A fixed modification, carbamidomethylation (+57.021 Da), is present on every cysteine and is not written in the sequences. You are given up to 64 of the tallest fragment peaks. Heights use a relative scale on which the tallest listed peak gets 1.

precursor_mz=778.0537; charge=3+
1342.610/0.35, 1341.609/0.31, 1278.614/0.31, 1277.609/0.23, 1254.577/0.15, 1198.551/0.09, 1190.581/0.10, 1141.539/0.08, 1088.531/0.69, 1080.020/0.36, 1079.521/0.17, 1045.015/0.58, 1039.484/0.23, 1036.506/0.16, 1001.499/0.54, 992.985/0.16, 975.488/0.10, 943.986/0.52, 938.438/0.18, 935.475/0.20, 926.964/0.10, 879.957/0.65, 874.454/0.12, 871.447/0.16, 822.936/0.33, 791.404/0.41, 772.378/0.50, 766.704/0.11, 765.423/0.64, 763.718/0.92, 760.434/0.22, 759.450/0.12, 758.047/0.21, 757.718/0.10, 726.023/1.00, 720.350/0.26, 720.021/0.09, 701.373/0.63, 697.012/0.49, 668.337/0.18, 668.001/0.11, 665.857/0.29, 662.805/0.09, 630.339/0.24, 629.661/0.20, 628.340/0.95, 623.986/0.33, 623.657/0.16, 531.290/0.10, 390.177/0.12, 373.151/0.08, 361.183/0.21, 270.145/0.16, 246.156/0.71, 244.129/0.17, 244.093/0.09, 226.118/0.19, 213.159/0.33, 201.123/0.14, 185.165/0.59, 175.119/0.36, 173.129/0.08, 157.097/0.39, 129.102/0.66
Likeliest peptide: (carb)-LSSDQNDKAASAAREELKEAR
Estimated confidence: very high
Other contenders: none found
Mass error: -0.9 ppm; Bonds covered: 13 of 20; Organism: Homo sapiens; Neutral mass: 2331.139 Da
Identified fragments:
175.119 y(1)
246.156 y(2)
874.454 y(7)
630.339 y(11)++
665.857 y(12)++
701.373 y(13)++
765.423 y(14)++
822.936 y(15)++
879.957 y(16)++
943.986 y(17)++
1001.499 y(18)++
668.001 y(18)+++
1045.015 y(19)++
697.012 y(19)+++
1088.531 y(20)++
726.023 y(20)+++
157.097 b(1)
244.129 b(2)
1079.521 b(20)++
871.447 y(16)-NH3++
935.475 y(17)-NH3++
992.985 y(18)-NH3++
1036.506 y(19)-NH3++
1080.020 y(20)-NH3++
226.118 b(2)-H2O
129.102 a(1)
772.378 precursor-NH3+++
244.093 int. DQ
668.337 y(18)+++ iso1

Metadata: The sample was prepared from Homo sapiens. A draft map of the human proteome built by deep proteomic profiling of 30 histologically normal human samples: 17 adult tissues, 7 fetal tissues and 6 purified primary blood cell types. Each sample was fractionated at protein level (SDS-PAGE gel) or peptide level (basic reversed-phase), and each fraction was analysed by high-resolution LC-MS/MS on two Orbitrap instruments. Experimental condition: clinical group: histologically normal; time: adult; material: natural killer cells; extract: basic reversed-phase peptide fractionation; method: basic reversed-phase fractionation, LTQ Orbitrap Elite; fraction: 01. enzyme=trypsin. Peptide fragmentation: HCD.